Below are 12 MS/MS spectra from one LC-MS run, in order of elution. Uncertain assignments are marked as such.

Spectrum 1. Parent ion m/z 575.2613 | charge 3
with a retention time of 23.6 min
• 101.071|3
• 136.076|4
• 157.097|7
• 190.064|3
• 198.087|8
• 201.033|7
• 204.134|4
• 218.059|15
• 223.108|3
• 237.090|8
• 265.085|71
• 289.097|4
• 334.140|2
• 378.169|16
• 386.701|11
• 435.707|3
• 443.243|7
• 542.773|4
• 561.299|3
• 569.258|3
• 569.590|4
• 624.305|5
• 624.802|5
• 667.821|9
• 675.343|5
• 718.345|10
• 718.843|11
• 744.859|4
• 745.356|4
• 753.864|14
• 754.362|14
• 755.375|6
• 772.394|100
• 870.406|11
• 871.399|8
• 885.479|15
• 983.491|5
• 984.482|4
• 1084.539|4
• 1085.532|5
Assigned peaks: y2 (204.134), y6 (561.299), y8 (755.375), y9 (870.406), y9++ (435.707), y10 (983.491), y11 (1084.539), y11++ (542.773), y12++ (624.305), y13++ (667.821), y14++ (718.345), y15++ (753.864), b2 (218.059), b3 (289.097), y15-H2O++ (744.859), y15-NH3++ (745.356), a2 (190.064), precursor-H2O+++ (569.258), precursor-NH3+++ (569.590), imm. Y (136.076), y12++ M+1 (624.802), y14++ M+1 (718.843), y15++ M+1 (754.362)
Interpretation: GC[Carbamidomethyl]ATSYTLN[Deamidated]GHAATNGK, 99%

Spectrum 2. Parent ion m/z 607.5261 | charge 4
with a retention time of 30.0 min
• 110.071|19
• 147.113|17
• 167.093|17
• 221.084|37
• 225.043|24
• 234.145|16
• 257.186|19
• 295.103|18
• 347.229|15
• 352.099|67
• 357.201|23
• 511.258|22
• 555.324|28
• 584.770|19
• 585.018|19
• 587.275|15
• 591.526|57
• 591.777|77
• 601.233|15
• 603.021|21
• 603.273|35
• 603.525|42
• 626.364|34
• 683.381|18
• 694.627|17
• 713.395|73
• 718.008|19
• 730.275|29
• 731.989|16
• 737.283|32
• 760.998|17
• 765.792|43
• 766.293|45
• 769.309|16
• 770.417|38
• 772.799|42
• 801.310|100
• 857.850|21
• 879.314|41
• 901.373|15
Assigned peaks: y1 (147.113), y2 (234.145), y3 (347.229), y5 (555.324), y6 (626.364), y7 (713.395), y7++ (357.201), b7 (879.314), b9++ (601.233), b11++ (730.275), b12++ (765.792), b13++ (801.310), b14++ (857.850), b15++ (901.373), b19+++ (731.989), b20+++ (760.998), precursor-CH4SO++++ (591.526), precursor-H2O++++ (603.021), precursor-NH3++++ (603.273), imm. H (110.071), precursor-CH4SO++++ M+1 (591.777), precursor-NH3++++ M+1 (603.525), b12++ M+1 (766.293)
Interpretation: M[Oxidation]EESRDDQH[Carbamidomethyl]EEAALSAAHLSK, 55%; alternatively [Carbamidomethyl]-M[Oxidation]EESRDDQHEEAALSAAHLSK, 5%
Positional isomers that this scan does not fully resolve.

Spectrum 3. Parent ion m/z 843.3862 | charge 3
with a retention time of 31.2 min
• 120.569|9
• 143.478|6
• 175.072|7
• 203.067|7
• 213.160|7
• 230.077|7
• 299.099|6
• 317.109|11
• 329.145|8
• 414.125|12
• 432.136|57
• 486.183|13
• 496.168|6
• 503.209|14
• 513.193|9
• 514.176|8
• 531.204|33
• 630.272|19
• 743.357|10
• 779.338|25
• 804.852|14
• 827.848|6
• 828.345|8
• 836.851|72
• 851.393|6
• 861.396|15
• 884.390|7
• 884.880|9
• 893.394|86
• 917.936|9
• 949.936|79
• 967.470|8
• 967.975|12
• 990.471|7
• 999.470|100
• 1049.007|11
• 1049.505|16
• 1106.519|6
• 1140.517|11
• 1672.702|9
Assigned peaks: y7 (851.393), y10 (1140.517), y14++ (779.338), y15 (1672.702), y15++ (836.851), y16++ (893.394), y17++ (949.936), y18++ (999.470), y19++ (1049.007), y20++ (1106.519), b2 (203.067), b3 (317.109), b4 (432.136), b5 (531.204), b6 (630.272), b7 (743.357), y15-CH4SO++ (804.852), y15-H2O++ (827.848), y15-NH3++ (828.345), y16-CH4SO++ (861.396), y16-H2O++ (884.390), y16-NH3++ (884.880), y17-CH4SO++ (917.936), y18-CH4SO++ (967.470), y18-H2O++ (990.471), b3-H2O (299.099), b4-H2O (414.125), b5-H2O (513.193), b5-NH3 (514.176), a2 (175.072), a5 (503.209), internal-VI (213.160), internal-ND (230.077), internal-NDV (329.145), y18-CH4SO++ M+1 (967.975), y19++ M+1 (1049.505)
Interpretation: DSNDVVILN[Deamidated]SNSESTTGEENKM[Oxidation]K, 85%

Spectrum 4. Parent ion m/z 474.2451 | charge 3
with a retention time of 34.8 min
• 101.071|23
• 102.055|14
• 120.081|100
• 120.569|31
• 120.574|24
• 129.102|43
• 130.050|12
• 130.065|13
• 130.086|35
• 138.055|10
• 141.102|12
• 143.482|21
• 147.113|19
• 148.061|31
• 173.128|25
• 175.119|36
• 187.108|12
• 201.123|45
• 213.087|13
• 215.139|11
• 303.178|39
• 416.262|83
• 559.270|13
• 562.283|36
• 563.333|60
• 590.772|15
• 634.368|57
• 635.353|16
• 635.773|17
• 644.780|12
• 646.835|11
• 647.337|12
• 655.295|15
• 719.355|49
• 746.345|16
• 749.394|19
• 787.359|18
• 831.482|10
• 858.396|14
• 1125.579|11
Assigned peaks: y1 (175.119), y2 (303.178), y3 (416.262), y4 (563.333), y5 (634.368), y6 (749.394), y11++ (646.835), b7 (787.359), b8 (858.396), a1 (101.071), imm. F (120.081), y11++ M+1 (647.337)
Interpretation: [Carbamidomethyl]-ANSKDVDAFLQR, 80%; alternatively ANSK[Carbamidomethyl]DVDAFLQR, 5%
Positional isomers that this scan does not fully resolve.

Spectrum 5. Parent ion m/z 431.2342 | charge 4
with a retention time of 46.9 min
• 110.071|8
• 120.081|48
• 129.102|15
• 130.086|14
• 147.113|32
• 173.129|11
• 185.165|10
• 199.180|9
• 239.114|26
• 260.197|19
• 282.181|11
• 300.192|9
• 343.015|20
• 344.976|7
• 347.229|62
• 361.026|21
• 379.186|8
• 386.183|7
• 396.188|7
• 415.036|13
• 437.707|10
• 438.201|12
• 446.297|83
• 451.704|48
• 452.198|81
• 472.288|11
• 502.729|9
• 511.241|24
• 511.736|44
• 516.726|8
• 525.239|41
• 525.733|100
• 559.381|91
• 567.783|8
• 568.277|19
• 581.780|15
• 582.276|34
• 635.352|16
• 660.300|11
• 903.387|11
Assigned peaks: y1 (147.113), y2 (260.197), y3 (347.229), y4 (446.297), y5 (559.381), b2 (239.114), b3 (386.183), b5 (660.300), b7 (903.387), b7++ (452.198), b8++ (525.733), b9++ (582.276), y1-H2O (129.102), y1-NH3 (130.086), b8-H2O++ (516.726), internal-IVS-H2O (282.181), internal-IVS (300.192), imm. H (110.071), imm. F (120.081)
Interpretation: THFHHN[Deamidated]QFIIVSLK, 60%; alternatively THFHHNQ[Deamidated]FIIVSLK, 35%
Positional isomers that this scan does not fully resolve.

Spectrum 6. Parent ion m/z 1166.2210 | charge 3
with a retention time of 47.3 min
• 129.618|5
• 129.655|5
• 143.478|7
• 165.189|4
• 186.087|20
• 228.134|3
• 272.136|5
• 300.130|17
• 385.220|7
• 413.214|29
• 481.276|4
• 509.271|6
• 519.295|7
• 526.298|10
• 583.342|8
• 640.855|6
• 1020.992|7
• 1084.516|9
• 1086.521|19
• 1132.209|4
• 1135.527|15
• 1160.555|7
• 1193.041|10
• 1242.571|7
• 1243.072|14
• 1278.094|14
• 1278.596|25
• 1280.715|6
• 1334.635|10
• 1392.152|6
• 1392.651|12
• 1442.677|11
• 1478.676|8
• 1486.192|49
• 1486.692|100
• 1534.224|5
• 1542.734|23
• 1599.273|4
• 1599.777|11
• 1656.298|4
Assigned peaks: no ion series assigned
Interpretation: no confident match

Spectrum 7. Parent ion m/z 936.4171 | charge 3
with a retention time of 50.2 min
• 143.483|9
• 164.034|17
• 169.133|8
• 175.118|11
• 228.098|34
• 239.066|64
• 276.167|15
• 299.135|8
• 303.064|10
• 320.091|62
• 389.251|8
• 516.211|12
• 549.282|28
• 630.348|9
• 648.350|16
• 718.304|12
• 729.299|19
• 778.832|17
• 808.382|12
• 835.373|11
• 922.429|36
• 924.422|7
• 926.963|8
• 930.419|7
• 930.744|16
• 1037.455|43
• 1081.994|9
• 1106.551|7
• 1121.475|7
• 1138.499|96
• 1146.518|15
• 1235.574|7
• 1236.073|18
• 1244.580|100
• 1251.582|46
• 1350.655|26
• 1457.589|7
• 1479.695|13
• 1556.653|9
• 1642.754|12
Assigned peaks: y1 (175.118), y2 (276.167), y3 (389.251), y4 (549.282), y5 (648.350), y6 (808.382), y7 (922.429), y8 (1037.455), y9 (1138.499), y10 (1251.582), y11 (1350.655), y12 (1479.695), y13 (1642.754), y17++ (1081.994), y18++ (1146.518), y20++ (1244.580), b2 (320.091), b4 (516.211), b11 (1457.589), b11++ (729.299), b12 (1556.653), b12++ (778.832), b13++ (835.373), y9-NH3 (1121.475), y20-H2O++ (1235.574), y20-NH3++ (1236.073), precursor-H2O+++ (930.419), precursor-NH3+++ (930.744), internal-PVENYD (718.304)
Interpretation: D[Carbamidomethyl]M[Oxidation]PVENYDKYEVLTDNC[Carbamidomethyl]VC[Carbamidomethyl]ITR, 45%; alternatively [Carbamidomethyl]-DM[Oxidation]PVENYDKYEVLTDNC[Carbamidomethyl]VC[Carbamidomethyl]ITR, 45%
Positional isomers that this scan does not fully resolve.

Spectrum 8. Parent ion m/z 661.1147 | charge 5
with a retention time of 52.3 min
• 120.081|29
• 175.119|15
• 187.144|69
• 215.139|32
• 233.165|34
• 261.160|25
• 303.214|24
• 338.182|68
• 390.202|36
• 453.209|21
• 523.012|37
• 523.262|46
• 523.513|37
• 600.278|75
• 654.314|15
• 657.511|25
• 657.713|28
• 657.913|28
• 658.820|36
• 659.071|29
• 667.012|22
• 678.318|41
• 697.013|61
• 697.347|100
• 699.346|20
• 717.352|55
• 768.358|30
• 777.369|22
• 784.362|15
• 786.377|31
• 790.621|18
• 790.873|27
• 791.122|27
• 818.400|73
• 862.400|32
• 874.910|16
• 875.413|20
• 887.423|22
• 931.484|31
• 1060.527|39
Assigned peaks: y1 (175.119), y2 (338.182), y3 (453.209), y4 (600.278), y5 (699.346), y6 (786.377), y7 (887.423), y14++ (874.910), b13++ (678.318), b15++ (777.369), precursor-H2O^5 (657.511), precursor-NH3^5 (657.713), imm. F (120.081), precursor-NH3^5 M+1 (657.913), y14++ M+1 (875.413)
Interpretation: AADDRNETGRPATPTM[Oxidation]EADK[Carbamidomethyl]TLTSVFDYR, 20%; alternatively AADDRNETGRPATPTM[Oxidation]E[Carbamidomethyl]ADKTLTSVFDYR, 10%; alternatively AADDRNETGRPATPTM[Oxidation]EAD[Carbamidomethyl]KTLTSVFDYR, 10%
Positional isomers that this scan does not fully resolve.

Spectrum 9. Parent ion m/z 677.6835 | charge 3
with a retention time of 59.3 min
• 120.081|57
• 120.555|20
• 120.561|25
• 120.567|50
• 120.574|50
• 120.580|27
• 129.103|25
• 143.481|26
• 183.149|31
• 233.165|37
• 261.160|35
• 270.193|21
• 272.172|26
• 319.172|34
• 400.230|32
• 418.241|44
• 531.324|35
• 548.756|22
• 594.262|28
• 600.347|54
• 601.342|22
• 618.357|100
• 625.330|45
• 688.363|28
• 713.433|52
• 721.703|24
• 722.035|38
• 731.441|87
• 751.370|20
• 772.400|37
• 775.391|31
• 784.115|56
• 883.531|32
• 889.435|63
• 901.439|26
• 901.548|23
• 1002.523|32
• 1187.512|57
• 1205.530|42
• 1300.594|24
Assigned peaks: no ion series assigned
Interpretation: unidentified

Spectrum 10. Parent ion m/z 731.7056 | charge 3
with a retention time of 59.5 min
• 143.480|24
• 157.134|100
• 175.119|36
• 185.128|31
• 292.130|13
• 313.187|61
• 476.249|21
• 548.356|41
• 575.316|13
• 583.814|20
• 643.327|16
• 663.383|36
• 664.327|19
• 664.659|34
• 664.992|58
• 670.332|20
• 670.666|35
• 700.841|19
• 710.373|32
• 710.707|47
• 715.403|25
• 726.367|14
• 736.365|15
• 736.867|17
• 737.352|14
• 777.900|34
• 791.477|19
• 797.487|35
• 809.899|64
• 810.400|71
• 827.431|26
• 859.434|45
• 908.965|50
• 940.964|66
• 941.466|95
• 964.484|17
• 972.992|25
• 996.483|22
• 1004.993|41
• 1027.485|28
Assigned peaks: y1 (175.119), y4 (548.356), y5 (663.383), y6 (791.477), y9++ (583.814), y11++ (700.841), y12++ (736.365), y13++ (809.899), y14++ (859.434), y15++ (940.964), y16++ (1004.993), y16+++ (670.332), b2 (185.128), b3 (313.187), b4 (476.249), b5 (575.316), b9 (1027.485), y13-CH4SO++ (777.900), y14-CH4SO++ (827.431), y15-CH4SO++ (908.965), y16-CH4SO++ (972.992), y16-NH3++ (996.483), a2 (157.134), precursor-CH4SO+++ (710.373), internal-QY (292.130), y16+++ M+1 (670.666), precursor-CH4SO+++ M+1 (710.707), y12++ M+1 (736.867), y13++ M+1 (810.400), y15++ M+1 (941.466)
Interpretation: AIQYVFAPDVM[Oxidation]EKDFLLR, carrying a sodium ion in place of a proton (+21.982 Da) at an undetermined site, 90%

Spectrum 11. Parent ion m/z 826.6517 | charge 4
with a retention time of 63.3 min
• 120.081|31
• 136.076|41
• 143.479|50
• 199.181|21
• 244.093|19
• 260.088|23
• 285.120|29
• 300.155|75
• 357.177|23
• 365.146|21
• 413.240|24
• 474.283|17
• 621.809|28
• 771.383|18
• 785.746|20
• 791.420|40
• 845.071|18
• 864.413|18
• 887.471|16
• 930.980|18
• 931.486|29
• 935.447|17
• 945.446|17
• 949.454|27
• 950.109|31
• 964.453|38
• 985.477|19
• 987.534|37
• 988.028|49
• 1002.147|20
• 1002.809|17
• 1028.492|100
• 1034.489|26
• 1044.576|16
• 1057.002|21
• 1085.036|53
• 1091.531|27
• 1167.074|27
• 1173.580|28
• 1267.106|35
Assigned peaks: y3 (474.283), y7 (887.471), y16++ (949.454), y18++ (1028.492), y19++ (1085.036), y22++ (1267.106), y22+++ (845.071), y24+++ (935.447), y25+++ (964.453), y26+++ (1002.147), b3 (300.155), b4 (413.240), b7 (771.383), y8-NH3 (985.477), internal-SD[Carbamidomethyl] (260.088), internal-SNY (365.146), imm. Y (136.076)
Interpretation: ADLLSD[Carbamidomethyl]VSNYISADDTAHDLKDANIDWLR, 15%; alternatively AD[Carbamidomethyl]LLSDVSNYISADDTAHDLKDANIDWLR, 15%; alternatively [Carbamidomethyl]-ADLLSDVSNYISADDTAHDLKDANIDWLR, 10%
Positional isomers that this scan does not fully resolve.

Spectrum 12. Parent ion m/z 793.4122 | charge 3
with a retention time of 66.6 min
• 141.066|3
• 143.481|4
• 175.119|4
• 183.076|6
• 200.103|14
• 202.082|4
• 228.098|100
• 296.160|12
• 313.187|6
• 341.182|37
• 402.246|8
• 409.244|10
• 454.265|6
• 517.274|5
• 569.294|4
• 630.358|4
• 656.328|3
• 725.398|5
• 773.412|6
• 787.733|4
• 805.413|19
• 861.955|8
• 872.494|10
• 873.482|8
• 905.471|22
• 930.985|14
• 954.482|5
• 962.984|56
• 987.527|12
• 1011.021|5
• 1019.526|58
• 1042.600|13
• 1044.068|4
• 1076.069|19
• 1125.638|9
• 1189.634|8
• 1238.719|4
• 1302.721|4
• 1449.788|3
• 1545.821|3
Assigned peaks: y1 (175.119), y3 (402.246), y4 (517.274), y5 (630.358), y7 (872.494), y9 (1042.600), y10 (1189.634), y11 (1302.721), y12 (1449.788), y12++ (725.398), y13++ (805.413), y14++ (861.955), y15++ (905.471), y16++ (962.984), y17++ (1019.526), y18++ (1076.069), b2 (228.098), b3 (341.182), b4 (454.265), b5 (569.294), b6 (656.328), y10-CH4SO (1125.638), y11-CH4SO (1238.719), y13-CH4SO (1545.821), y13-CH4SO++ (773.412), y16-CH4SO++ (930.985), y17-CH4SO++ (987.527), y17-NH3++ (1011.021), y18-CH4SO++ (1044.068), a2 (200.103), a3 (313.187), precursor-NH3+++ (787.733)
Interpretation: [Delta:H(2)C(2)]-SNILDSIC[Carbamidomethyl]FIM[Oxidation]GINKLDNIR, 85%

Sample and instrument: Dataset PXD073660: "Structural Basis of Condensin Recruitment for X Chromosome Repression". The analysed material came from Caenorhabditis elegans. The study asks how the C. elegans dosage compensation condensin IDC is recruited to the X chromosomes and identifies SDC-3 as an adaptor binding the DPY-27 elbow. Purified recombinant condensin IDC subcomplexes and SDC-3 fragments were cross-linked with BS3 and analysed by cross-linking mass spectrometry to support cryo-EM structural modelling. Experimental condition: treatment: BS3 cross-linking; dose: 0.5 mM BS3; extract: in-gel trypsin digest of cross-linked bands. Digestion was done with trypsin. Acquisition instrument: Orbitrap Ascend.